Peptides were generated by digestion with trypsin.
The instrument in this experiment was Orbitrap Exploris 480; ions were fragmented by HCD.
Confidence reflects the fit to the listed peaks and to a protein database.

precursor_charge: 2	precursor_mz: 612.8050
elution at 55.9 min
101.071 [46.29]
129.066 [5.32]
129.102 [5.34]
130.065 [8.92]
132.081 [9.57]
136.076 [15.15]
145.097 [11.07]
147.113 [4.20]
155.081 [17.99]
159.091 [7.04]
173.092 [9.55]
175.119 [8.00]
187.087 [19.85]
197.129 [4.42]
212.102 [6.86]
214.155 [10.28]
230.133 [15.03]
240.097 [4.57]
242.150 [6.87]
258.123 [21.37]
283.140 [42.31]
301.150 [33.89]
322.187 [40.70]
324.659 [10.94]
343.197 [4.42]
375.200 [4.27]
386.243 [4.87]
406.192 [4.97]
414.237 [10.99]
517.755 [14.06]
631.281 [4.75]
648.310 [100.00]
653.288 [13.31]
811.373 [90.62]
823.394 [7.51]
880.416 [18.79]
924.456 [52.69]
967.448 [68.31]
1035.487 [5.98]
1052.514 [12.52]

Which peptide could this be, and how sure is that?
ATQIYPNDFR (confidence 99%)

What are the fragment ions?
[(101.07, "Imm-Q"), (136.08, "Imm-Y"), (145.10, "a2"), (155.08, "b2-H2O"), (173.09, "b2"), (175.12, "y1"), (212.10, "int(PN)"), (214.16, "int(QI-CO)"), (242.15, "int(QI)"), (283.14, "b3-H2O"), (301.15, "b3"), (322.19, "y2"), (324.66, "y5++"), (343.20, "int(TQI)"), (406.19, "y6++"), (414.24, "b4"), (517.76, "y8-H2O++"), (631.28, "y5-NH3"), (648.31, "y5"), (811.37, "y6"), (924.46, "y7"), (1035.49, "y8-NH3"), (1052.51, "y8")]
Probably co-isolated: AWSGGIYDEAR [z=2] - b2 258.12, y3 375.20, y5 653.29, y7 823.39, y8 880.42, y9 967.45